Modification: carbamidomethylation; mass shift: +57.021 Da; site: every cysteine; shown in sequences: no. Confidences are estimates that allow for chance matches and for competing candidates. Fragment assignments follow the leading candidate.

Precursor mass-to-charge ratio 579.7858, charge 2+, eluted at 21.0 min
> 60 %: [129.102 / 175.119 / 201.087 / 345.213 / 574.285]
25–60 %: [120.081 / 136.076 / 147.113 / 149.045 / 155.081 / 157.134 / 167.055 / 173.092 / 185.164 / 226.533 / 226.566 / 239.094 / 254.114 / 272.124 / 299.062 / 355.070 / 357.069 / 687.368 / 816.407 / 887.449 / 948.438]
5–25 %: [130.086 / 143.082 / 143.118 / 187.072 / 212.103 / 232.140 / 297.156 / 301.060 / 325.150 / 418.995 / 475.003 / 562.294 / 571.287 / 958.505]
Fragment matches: y1 +K at 147.113 | y3 +PT at 345.213 | y6 +GGD at 574.285 | y7 +L at 687.368 | y8 +E at 816.407 | y9 +A at 887.449 | b2 +EA at 201.087 | b3 +A at 272.124 | y1-H2O at 129.102 | y1-NH3 at 130.086 | b3-H2O at 254.114 | b4-H2O at 325.150 | a2 at 173.092
Possible peptides: {"EAAAELGGDPTK": "99%"}
Modifications: none
Chemical formula: C48H79N13O20
Monoisotopic mass: 1157.5564 Da
Explained intensity: 42%
Cleavages seen: 7 of 11

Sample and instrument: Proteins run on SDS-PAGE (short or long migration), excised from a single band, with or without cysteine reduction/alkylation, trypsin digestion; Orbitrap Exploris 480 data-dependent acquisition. Experimental condition: material: tomb wall material. For digestion, trypsin was used. Instrument: Orbitrap Exploris 480.